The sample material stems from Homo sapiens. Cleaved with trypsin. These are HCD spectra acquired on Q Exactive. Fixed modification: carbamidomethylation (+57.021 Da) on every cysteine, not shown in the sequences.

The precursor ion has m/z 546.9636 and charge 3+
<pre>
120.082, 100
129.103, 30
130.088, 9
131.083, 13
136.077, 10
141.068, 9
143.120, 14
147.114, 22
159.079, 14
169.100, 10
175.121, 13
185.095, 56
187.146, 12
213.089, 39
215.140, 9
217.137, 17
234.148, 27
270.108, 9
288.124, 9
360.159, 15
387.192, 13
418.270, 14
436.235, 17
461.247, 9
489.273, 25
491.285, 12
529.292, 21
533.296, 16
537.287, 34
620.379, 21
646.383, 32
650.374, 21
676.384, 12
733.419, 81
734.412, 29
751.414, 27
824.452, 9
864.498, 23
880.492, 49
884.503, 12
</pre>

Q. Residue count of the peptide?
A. It has 14 residues.

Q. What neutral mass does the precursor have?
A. 1637.869 Da, from (m/z − 1.00728) × 3.

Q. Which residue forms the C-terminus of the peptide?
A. Arginine, i.e. R.

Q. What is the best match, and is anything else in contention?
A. ASEMIDKLTLTFNR
Conf.: firm, 99%

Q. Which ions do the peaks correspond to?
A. 120.082 [imm F] | 131.083 [a2] | 141.068 [b2-H2O] | 159.079 [b2] | 175.121 [y1] | 270.108 [b3-H2O] | 288.124 [b3] | 436.235 [y3] | 537.287 [y4] | 650.374 [y5] | 676.384 [y11^2+] | 733.419 [y6-H2O] | 751.414 [y6] | 864.498 [y7]

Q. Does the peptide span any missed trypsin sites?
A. Yes, 1: after K7.

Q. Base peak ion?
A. The peak at m/z 120.082 is the ion imm F, which here means the immonium ion of phenylalanine.